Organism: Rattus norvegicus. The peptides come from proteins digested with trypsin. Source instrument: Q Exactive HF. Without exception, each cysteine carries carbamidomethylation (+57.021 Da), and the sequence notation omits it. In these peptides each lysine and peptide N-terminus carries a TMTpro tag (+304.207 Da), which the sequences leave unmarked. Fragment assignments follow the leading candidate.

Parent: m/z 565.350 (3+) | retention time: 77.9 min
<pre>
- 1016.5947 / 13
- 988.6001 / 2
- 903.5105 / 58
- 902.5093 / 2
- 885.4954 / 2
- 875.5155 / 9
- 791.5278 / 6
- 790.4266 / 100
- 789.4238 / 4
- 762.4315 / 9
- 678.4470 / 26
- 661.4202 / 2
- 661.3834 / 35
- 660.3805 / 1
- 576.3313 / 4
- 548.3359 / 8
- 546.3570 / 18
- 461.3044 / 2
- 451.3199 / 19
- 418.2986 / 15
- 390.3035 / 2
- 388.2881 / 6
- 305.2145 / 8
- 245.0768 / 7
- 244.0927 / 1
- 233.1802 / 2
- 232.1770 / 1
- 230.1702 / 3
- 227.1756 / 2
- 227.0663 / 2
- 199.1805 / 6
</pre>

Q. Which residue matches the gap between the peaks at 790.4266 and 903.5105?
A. The observed gap, 113.0839, agrees with the residue mass of leucine or isoleucine (L/I), 113.0841.

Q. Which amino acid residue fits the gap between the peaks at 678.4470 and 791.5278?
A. The difference is 113.0808, which corresponds to leucine or isoleucine (L/I), residue mass 113.0841.

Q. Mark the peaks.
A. 451.3199 y1, 678.4470 y3, 791.5278 y4, 418.2986 b1, 546.3570 b2, 661.3834 b3, 790.4266 b4, 903.5105 b5, 1016.5947 b6, 548.3359 y2-NH3, 661.4202 y3-NH3, 885.4954 b5-H2O, 390.3035 a1, 762.4315 a4, 875.5155 a5, 988.6001 a6, 199.1805 int LL-CO, 227.0663 int DE-H2O, 227.1756 int LL, 244.0927 int QD, 245.0768 int DE, 305.2145 cleaved tag

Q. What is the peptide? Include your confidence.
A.
1) LQDELLLNK - firm

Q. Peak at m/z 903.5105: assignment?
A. m/z 903.5105 = b5; the first 5 residues (LQDEL), charge 1+.

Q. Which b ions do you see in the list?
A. b1, b2, b3, b4, b5 and b6.

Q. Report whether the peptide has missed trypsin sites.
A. Missed sites: 0.

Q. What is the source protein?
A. Liprin-alpha-3 (Ppfia3, Q91Z79), residues 472 to 480 (shared; other genes: 1).